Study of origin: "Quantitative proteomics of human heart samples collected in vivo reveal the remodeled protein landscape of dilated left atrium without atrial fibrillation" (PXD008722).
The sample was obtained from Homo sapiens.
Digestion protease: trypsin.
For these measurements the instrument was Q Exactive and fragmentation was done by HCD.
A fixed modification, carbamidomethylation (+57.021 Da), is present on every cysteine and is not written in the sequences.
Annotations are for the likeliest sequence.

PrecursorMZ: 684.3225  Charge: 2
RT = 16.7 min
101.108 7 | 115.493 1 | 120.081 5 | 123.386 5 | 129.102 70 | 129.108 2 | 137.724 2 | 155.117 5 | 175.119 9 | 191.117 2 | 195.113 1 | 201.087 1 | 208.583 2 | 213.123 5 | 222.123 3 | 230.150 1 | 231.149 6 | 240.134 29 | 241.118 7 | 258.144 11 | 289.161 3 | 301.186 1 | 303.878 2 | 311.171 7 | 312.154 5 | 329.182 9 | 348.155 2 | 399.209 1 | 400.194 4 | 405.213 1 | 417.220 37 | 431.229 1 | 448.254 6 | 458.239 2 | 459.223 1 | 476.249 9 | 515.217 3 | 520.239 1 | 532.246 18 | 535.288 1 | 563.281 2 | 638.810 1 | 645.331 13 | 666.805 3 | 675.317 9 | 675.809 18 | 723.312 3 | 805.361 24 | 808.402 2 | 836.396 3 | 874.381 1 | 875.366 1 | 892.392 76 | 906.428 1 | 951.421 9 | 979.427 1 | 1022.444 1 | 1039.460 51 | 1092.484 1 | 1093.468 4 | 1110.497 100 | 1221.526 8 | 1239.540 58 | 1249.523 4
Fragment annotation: 175.119 is y1, 289.161 is y2, 417.220 is y3, 532.246 is y4, 645.331 is y5, 805.361 is y6, 892.392 is y7, 1039.460 is y8, 520.239 is y8++, 1110.497 is y9, 1239.540 is y10, 258.144 is b2, 329.182 is b3, 476.249 is b4, 563.281 is b5, 723.312 is b6, 836.396 is b7, 951.421 is b8, 399.209 is y3-H2O, 400.194 is y3-NH3, 515.217 is y4-NH3, 874.381 is y7-H2O, 875.366 is y7-NH3, 1092.484 is y9-H2O, 1093.468 is y9-NH3, 1221.526 is y10-H2O, 240.134 is b2-H2O, 241.118 is b2-NH3, 311.171 is b3-H2O, 312.154 is b3-NH3, 458.239 is b4-H2O, 459.223 is b4-NH3, 101.108 is a1, 230.150 is a2, 301.186 is a3, 448.254 is a4, 535.288 is a5, 808.402 is a7, 675.317 is p-H2O++, 675.809 is p-NH3++, 201.087 is int EA, 348.155 is int EAF, 120.081 is immonium F
Ranking:
1) KEAFSCIDQNR (confidence 0.99)
Formula: C56H90N18O20S | Precursor error: +0.4 ppm | Bonds covered: 10 of 10 | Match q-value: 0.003 | Protein: Myosin regulatory light chain 2, atrial isoform (MYL7, Q01449) | Protein positions: 38-48 | Taxon: Homo sapiens | Observed mass: 1366.630 Da | Order not shown by the fragments: none